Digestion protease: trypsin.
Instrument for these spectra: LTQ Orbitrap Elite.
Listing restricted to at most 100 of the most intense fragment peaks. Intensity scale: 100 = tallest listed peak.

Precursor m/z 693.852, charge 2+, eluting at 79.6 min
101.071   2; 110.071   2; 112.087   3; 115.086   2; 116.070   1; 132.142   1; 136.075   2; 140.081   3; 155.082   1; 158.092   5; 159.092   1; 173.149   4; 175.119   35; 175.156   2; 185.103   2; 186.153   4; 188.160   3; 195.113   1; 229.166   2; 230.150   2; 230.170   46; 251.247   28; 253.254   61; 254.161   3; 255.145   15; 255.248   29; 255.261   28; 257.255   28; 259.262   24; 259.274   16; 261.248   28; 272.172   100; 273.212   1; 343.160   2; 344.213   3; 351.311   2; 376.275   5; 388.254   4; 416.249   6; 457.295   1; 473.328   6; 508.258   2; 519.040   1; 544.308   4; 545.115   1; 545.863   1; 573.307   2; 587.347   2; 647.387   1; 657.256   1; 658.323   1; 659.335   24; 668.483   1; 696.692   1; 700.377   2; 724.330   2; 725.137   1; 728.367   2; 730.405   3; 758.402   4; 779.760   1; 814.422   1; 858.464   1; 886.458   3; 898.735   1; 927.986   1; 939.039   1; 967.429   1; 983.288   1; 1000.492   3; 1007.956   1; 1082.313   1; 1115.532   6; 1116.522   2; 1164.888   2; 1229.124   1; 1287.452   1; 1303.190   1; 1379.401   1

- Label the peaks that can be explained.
  101.071 [imm. Q]; 112.087 [imm. R-NH3]; 158.092 [y1-NH3]; 159.092 [imm. W]; 175.119 [y1]; 230.170 [cleaved tag]; 254.161 [y2-H2O]; 255.145 [y2-NH3]; 272.172 [y2]; 343.160 [int QDV]; 388.254 [a1]; 416.249 [b1]; 544.308 [b2]; 659.335 [b3]; 728.367 [y6]; 730.405 [a4]; 758.402 [b4]; 858.464 [a5]; 886.458 [b5]; 1115.532 [b7]

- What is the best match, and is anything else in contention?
  [TMT6plex]-WQDVQNDPR, very high, 99%